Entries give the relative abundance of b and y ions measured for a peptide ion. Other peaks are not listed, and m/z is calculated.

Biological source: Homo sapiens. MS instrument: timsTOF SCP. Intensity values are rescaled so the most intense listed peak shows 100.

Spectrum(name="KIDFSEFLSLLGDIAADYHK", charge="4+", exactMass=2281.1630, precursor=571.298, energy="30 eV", mzs=[447.24,495.24,504.28,591.31,608.32,633.30,704.34,720.36,867.42,932.45,989.47,1102.55], intensities=[24,67,27,50,94,35,16,100,17,42,22,32], label=["y3","y9^2","b4","b5","y11^2","y5","y6","b6","b7","y8","y9","y10"])

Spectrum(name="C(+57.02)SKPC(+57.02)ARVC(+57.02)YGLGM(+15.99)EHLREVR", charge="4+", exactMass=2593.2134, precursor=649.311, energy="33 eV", mzs=[274.19,405.24,480.23,628.33,633.25,641.78,656.84,672.42], intensities=[100,62,20,12,87,48,96,39], label=["y2","y6^2","b8^2","y10^2","b5","b10^2","y11^2","y5"])

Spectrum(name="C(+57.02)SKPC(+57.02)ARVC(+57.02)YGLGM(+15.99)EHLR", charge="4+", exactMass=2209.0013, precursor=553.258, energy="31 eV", mzs=[248.07,379.68,425.26,473.22,480.23,554.30,560.25,641.78,670.29,701.34,755.34,758.36,860.39,869.40,871.45,893.38,917.93,928.47,959.45], intensities=[22,43,21,58,41,100,20,48,44,39,40,28,38,33,26,20,5,27,24], label=["b2","y6^2","y3","b4","b8^2","y4","b9^2","b10^2","b11^2","y5","b13^2","y6","b7","y14^2","y7","b15^2","y15^2","y8","b8"])

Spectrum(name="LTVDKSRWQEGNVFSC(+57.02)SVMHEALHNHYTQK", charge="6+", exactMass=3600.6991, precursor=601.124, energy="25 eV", mzs=[314.21,429.23,464.23,539.28,620.81,622.33,650.84,707.86,757.39,790.38,847.91,927.92,971.44], intensities=[51,87,58,88,100,76,50,67,47,40,66,37,93], label=["b3","b4","y7^2","y4","y10^2","b10^2","b11^2","b12^2","b13^2","y6","y14^2","y15^2","y16^2"])

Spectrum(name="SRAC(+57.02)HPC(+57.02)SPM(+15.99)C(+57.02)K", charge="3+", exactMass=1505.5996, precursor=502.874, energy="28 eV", mzs=[306.64,307.14,315.18,448.18,475.21,478.69,527.22,551.23,600.74,612.27,632.24,638.26,680.75,798.29,895.35], intensities=[51,55,38,56,53,100,49,37,17,63,27,18,33,31,58], label=["b5^2","y2","b3","y7^2","b4","b8^2","b9^2","y4","b10^2","b5","y10^2","y5","b11^2","y6","y7"])

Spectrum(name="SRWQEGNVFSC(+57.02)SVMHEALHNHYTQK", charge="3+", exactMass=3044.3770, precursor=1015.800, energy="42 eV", mzs=[376.22,539.28,676.34,719.81,790.38,903.40,957.45,971.44,1040.53,1059.98,1111.56,1254.06,1335.59], intensities=[60,100,44,72,39,58,41,67,65,56,30,54,51], label=["y3","y4","y5","b12^2","y6","b15^2","b8","y16^2","y8","b18^2","y9","b21^2","b22^2"])

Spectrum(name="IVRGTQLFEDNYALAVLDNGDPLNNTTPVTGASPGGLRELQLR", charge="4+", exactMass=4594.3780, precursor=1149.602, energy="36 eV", mzs=[569.84,727.91,754.38,768.47,825.97,846.44,927.02,952.52,1010.03,1067.05,1153.08], intensities=[66,37,77,45,60,45,8,100,79,54,50], label=["y10^2","y14^2","b13^2","b7","y16^2","b15^2","y18^2","b17^2","b18^2","b19^2","b21^2"])

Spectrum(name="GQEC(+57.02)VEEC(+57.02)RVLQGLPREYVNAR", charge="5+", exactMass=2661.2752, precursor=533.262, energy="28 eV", mzs=[454.24,475.16,502.77,587.82,622.33,624.26,651.85,1247.51], intensities=[75,19,100,52,49,58,68,22], label=["y7^2","b4","y8^2","y10^2","y5","b10^2","y11^2","b10"])

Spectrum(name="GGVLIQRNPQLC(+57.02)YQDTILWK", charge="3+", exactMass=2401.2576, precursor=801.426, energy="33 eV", mzs=[214.12,327.20,333.19,362.73,419.75,440.29,446.28,452.25,468.27,532.30,533.78,559.36,568.35,588.85,613.80,660.41,668.86,670.34,724.45,734.37,750.39,775.43,782.90,814.42,838.49,839.92,871.94,903.49,917.97,922.46,935.54,979.00,982.00,1035.54,1038.54,1063.60,1066.56,1095.08,1128.58,1144.61,1176.68,1226.59,1336.72,1339.67,1467.73,1564.78], intensities=[14,98,33,11,28,65,39,27,27,73,17,14,21,92,26,17,42,37,35,5,20,35,74,11,79,35,18,26,38,9,4,14,100,21,81,11,26,22,9,2,12,24,3,5,2,3], label=["b3","b4","y2","b7^2","b8^2","b5","y3","y7^2","b9^2","b10^2","y8^2","y4","b6","b11^2","y9^2","y5","b12^2","y10^2","b7","y11^2","b13^2","y6","y12^2","b14^2","b8","y13^2","b15^2","y7","y14^2","b16^2","b9","b17^2","y15^2","b18^2","y16^2","b10","y8","y17^2","b19^2","y18^2","b11","y9","b12","y10","y11","y12"])

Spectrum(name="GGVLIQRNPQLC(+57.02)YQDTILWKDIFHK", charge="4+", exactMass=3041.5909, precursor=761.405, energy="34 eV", mzs=[327.20,588.85,659.35,708.39,724.45,838.49,933.96,990.51], intensities=[58,100,65,74,34,47,49,83], label=["b4","b11^2","y5","y11^2","b7","b8","y14^2","y15^2"])

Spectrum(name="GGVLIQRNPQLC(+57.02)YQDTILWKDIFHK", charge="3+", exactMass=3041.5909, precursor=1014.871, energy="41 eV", mzs=[284.17,327.20,431.24,487.27,532.30,544.32,650.87,659.35,787.45,814.42,838.49,871.94,922.46,933.96,973.53,979.00,990.51,1035.54,1063.60,1086.61,1103.06,1176.68,1250.14,1302.16,1358.71,1380.22,1499.78], intensities=[26,22,32,100,56,39,17,28,19,26,20,26,36,13,36,37,31,22,15,25,28,27,22,23,40,10,5], label=["y2","b4","y3","y7^2","b10^2","y4","y10^2","y5","y6","b14^2","b8","b15^2","b16^2","y14^2","y7","b17^2","y15^2","b18^2","b10","y8","y17^2","b11","b21^2","y20^2","y21^2","b23^2","b13"])